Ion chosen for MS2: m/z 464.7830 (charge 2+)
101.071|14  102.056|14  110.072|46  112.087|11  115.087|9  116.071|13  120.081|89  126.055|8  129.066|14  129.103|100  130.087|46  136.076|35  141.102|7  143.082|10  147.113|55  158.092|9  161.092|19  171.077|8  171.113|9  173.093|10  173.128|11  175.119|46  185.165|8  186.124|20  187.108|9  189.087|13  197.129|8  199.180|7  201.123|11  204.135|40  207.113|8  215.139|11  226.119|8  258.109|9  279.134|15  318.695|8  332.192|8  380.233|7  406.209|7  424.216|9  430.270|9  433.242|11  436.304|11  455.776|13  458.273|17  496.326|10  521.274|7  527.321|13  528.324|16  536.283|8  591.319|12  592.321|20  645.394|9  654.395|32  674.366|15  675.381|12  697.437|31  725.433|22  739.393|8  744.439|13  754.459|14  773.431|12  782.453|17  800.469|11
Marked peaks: 147.11 y1 | 204.14 y2 | 332.19 y4 | 433.24 y5 | 645.39 y7 | 496.33 b4 | 654.40 b6 | 725.43 b7 | 782.45 b8 | 129.10 y1-H2O | 130.09 y1-NH3 | 186.12 y2-H2O | 187.11 y2-NH3 | 380.23 b3-NH3 | 318.70 b6-H2O++ | 697.44 a7 | 754.46 a8 | 455.78 parent-H2O++ | 112.09 imm. R-NH3
Likeliest peptide: (fo)-RVLVTGAGK (prob. 85%)
Chemical formula: C40H73N13O12
Monoisotopic mass: 927.5502 Da
Matched intensity: 41%
Species: Homo sapiens
Observed mass: 927.551 Da
Residues the ladder does not order: R1-V2, L3-V4

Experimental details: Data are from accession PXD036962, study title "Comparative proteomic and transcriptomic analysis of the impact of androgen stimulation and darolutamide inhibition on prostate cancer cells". The specimen is from Homo sapiens. Digest: trypsin. Spectra were acquired by HCD fragmentation; the instrument was Q Exactive Plus.